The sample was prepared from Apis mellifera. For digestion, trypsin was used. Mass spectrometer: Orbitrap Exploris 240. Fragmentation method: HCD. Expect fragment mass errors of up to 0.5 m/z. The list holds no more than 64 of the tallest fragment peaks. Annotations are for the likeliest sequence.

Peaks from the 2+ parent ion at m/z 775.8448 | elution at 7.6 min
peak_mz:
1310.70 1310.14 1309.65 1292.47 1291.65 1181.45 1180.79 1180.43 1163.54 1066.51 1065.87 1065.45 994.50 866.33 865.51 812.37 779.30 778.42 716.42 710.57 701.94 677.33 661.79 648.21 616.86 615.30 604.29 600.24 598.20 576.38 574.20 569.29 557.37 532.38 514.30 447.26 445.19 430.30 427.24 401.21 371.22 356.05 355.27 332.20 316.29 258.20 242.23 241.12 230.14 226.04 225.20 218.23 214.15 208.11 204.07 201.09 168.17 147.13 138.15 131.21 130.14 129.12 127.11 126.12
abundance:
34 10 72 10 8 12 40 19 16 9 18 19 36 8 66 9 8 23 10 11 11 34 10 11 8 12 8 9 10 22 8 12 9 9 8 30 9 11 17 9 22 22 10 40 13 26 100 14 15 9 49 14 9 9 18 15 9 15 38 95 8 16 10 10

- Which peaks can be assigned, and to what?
  147.13  y1+
218.23  y2+
332.20  y3+
447.26  y4+
576.38  y5+
677.33  y6+
778.42  y7+
865.51  y8+
994.50  y9+
1065.45  y10+
1180.79  y11+
1309.65  y12+
242.23  b2+
371.22  b3+
557.37  b5+
129.12  y1-H2O+
201.09  y2-NH3+
430.30  y4-NH3+
1163.54  y11-NH3+
1291.65  y12-H2O+
1292.47  y12-NH3+
225.20  b2-NH3+
214.15  a2+
779.30  y7+ 13C
866.33  y8+ 13C

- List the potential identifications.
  {"IQEDAESTTEDNAK": "confident"}

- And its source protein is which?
  Zinc finger CCCH domain-containing protein 14 (724937, A0A7M7G1F2), residues 252 to 265.

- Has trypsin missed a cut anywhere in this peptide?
  It has none.